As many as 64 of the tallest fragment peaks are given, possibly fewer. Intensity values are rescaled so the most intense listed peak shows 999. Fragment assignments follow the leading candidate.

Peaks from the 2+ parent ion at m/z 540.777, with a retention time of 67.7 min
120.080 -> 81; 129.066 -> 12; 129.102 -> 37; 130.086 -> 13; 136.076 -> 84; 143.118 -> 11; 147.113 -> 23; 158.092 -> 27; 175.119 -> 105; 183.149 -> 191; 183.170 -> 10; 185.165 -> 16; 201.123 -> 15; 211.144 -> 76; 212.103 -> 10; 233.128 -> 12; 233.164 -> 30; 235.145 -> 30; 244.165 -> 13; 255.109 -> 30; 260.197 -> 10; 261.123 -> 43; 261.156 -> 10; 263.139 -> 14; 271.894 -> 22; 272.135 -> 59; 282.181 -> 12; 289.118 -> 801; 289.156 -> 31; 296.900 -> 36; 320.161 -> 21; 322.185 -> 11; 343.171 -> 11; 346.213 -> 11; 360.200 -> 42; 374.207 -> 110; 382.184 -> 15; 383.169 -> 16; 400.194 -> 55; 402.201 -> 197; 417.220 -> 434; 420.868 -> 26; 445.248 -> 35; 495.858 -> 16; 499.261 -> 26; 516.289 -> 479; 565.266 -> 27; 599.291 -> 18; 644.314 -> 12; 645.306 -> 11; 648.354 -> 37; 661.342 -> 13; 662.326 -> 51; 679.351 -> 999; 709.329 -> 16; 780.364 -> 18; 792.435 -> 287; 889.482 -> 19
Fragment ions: 175.119 y1+ +R; 360.200 y3+ +AN; 417.220 y4+ +G; 516.289 y5+ +V; 679.351 y6+ +Y; 792.435 y7+ +I; 889.482 y8+ +P; 445.248 y8++; 289.118 b2+ +[Formyl]-YP; 402.201 b3+ +I; 565.266 b4+ +Y; 158.092 y1-NH3+; 272.135 y2-NH3+; 343.171 y3-NH3+; 400.194 y4-NH3+; 499.261 y5-NH3+; 662.326 y6-NH3+; 261.123 a2+; 374.207 a3+; 129.066 GA internal; 183.149 PI-CO internal; 211.144 PI internal; 235.145 YV-CO internal; 263.139 YV internal; 320.161 YVG internal; 136.076 imm(Y)
Leading candidate: [Formyl]-YPIYVGANR (probable, 90%)
PTMs: formylation on the N-terminus
Monoisotopic mass: 1079.5400 Da
Matched intensity: 87%
Bond coverage: 7 of 8
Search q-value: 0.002
Precursor neutral mass: 1079.539 Da

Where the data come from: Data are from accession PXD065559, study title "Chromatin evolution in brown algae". Sample details: organism: Undaria pinnatifida; medium: Provasoli enriched seawater; extract: acid-extracted histones, in-gel trypsin digest; method: Orbitrap Astral, data-dependent acquisition. The enzyme used for digestion was trypsin. The technique used to fragment the peptides was HCD.